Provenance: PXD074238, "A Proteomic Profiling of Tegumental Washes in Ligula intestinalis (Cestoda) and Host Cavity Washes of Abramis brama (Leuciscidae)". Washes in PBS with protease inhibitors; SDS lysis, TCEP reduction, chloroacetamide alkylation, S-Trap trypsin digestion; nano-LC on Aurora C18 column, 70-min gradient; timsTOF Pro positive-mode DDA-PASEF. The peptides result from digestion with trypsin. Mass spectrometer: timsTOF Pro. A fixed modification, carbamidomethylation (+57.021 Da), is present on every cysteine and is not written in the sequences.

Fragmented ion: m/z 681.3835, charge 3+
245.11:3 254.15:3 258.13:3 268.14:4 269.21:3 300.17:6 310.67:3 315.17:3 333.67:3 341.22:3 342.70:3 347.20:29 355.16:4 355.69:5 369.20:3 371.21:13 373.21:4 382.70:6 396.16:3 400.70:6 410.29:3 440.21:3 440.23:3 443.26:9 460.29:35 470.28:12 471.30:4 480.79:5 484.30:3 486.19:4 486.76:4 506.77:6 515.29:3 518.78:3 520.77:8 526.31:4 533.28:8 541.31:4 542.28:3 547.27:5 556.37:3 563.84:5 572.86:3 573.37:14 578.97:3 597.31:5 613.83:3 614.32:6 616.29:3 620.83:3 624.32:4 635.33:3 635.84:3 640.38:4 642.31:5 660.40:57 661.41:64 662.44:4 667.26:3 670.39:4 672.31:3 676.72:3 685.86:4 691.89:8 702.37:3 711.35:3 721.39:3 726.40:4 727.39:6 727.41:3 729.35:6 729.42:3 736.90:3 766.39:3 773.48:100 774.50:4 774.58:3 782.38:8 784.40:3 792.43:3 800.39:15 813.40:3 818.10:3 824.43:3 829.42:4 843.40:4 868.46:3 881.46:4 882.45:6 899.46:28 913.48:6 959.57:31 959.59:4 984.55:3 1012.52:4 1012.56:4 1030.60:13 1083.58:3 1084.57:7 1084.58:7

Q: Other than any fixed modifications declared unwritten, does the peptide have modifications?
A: No modification to report.

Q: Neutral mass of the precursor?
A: M = (m/z − 1.00728) × 3 = 2041.129 Da.

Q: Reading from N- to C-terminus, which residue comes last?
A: R, arginine.

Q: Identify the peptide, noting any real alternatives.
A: EKDGLWAVLAWLSILATR - very strong, 99%

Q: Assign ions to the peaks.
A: y3 347.20, y4 460.29, y5 573.37, y6 660.40, y7 773.48, y8 959.57, y9 1030.60, b6 729.35, b7 800.39, b7++ 400.70, b8 899.46, b9 1012.56, b9++ 506.77, b10 1083.58, b11++ 635.33, y4-NH3 443.26, b3-H2O 355.16, b6-H2O 711.35, b7-H2O 782.38, b8-H2O 881.46, b10-H2O++ 533.28, a9 984.55, int. LW 300.17, int. LWA 371.21, int. LWAV 470.28

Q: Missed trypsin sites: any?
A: Yes, 1; the enzyme did not cut after K2.

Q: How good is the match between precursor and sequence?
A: Error in ppm: -3.6 (calculated m/z 681.3860).